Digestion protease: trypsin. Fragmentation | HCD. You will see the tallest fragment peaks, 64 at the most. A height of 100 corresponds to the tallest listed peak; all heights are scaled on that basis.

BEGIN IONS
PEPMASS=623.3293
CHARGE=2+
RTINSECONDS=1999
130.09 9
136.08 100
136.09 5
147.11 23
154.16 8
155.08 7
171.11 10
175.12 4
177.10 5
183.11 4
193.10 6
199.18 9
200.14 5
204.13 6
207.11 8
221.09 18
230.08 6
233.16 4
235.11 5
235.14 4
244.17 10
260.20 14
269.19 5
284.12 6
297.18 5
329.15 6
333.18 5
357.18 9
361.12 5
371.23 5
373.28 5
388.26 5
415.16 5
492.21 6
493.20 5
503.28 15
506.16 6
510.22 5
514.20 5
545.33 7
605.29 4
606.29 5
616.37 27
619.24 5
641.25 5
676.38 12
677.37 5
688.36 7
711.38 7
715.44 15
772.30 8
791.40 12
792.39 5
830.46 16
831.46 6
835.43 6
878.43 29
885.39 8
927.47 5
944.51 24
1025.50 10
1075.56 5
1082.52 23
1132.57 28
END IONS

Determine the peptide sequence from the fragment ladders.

Precursor (2+) at m/z 623.3293: neutral mass 1244.644 Da.

y series, read from the C-terminus, starting from water plus a proton (19.018):
y1 147.11: +128.09 = K
y2 260.20: +113.09 = L/I
y3 388.26: +128.06 = Q
y4 503.28: +115.02 = D
y5 616.37: +113.09 = L/I
y6 715.44: +99.07 = V
y7 830.46: +115.02 = D
y8 944.51: +114.05 = N
y9 1075.56: +131.05 = M
y10 1132.57: +57.01 = G
From the last y ion to the whole peptide (MH+): 113.08 = L/I

The matched sequence, IGMNDVIDQLK, has a theoretical mass of 1244.643 Da. Note that the steps do not separate L from I.

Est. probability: 0.99
Assigned peaks:
1132.57,y10
616.37,y5
944.51,y8
1082.52,b10-NH3
147.11,y1
830.46,y7
715.44,y6
503.28,y4
260.20,y2
171.11,b2
130.09,y1-NH3
357.18,IDQ internal
329.15,NDV internal
1075.56,y9
361.12,MND internal
514.20,b5-NH3
388.26,y3
371.23,y3-NH3
927.47,y8-NH3
Probable second peptide in the scan: TEHGSEMLFFGNAIEGK [z=3] - y2 204.13, y3 333.18, b6 641.25, y7 688.36, b7 772.30, y8 835.43